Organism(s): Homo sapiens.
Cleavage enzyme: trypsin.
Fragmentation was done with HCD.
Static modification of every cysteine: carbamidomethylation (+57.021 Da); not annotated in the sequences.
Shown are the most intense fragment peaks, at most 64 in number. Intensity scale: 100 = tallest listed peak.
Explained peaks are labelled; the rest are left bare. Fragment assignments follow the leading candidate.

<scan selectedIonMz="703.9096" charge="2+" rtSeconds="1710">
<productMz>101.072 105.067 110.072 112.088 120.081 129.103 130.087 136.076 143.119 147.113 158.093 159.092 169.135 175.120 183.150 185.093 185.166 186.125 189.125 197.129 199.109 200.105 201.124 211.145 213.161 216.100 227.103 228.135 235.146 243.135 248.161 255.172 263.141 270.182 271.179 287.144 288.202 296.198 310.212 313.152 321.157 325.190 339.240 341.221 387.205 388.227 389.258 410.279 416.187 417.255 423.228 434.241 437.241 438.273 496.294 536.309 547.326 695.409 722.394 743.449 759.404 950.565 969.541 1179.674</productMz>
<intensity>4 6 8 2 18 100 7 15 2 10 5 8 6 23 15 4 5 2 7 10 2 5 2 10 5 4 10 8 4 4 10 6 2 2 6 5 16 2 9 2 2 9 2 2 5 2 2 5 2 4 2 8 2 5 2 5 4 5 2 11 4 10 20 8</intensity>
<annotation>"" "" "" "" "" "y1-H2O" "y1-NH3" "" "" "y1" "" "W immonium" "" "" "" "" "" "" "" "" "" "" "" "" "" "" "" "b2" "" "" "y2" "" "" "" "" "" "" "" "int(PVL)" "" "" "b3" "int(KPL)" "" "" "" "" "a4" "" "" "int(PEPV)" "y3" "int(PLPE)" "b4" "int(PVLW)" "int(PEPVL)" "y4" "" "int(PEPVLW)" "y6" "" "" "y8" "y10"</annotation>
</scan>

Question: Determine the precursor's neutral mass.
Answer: Neutral mass = 2 × (m/z − 1.00728) = 1405.805 Da.

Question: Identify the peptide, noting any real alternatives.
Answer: (ac)-GKPLPEPVLWTK
Match probability: 0.99